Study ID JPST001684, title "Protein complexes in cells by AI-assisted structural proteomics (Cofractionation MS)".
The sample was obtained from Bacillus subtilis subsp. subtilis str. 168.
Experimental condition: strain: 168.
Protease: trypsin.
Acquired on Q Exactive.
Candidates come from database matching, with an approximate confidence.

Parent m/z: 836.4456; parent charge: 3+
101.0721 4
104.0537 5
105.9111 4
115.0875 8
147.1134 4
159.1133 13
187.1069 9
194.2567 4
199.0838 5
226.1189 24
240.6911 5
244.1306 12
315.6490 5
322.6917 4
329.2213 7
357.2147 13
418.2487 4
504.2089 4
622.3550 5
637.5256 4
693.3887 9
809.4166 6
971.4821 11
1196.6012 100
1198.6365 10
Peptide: SVGLIIENMQLLPQYDAFTNLK
Estimated confidence: 90%
Mods: none; Formula: C114H183N27O34S; Calculated monoisotopic mass: 2506.3141 Da; Cleavages seen: 9 of 21; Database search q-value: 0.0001; From protein: Uncharacterized ABC transporter ATP-binding protein YybJ (yybJ, P37494); Residues: 74-95; Species: Bacillus subtilis; Neutral mass: 2506.315 Da; Order not fixed by the main ion series: S1-V2, I5-L11, P13-Q14, Y15-D16, F18-L21
Annotated peaks:
101.0721 4 Q immonium
104.0537 5 M immonium
105.9111 4 n/a
115.0875 8 n/a
147.1134 4 y1+
159.1133 13 a2+
187.1069 9 b2+
194.2567 4 n/a
199.0838 5 n/a
226.1189 24 b3-H2O+
240.6911 5 n/a
244.1306 12 b3+
315.6490 5 n/a
322.6917 4 n/a
329.2213 7 n/a
357.2147 13 b4+
418.2487 4 n/a
504.2089 4 internal PQYD
622.3550 5 y5+
637.5256 4 n/a
693.3887 9 y6+
809.4166 6 n/a
971.4821 11 y8+
1196.6012 100 y10+
1198.6365 10 b11+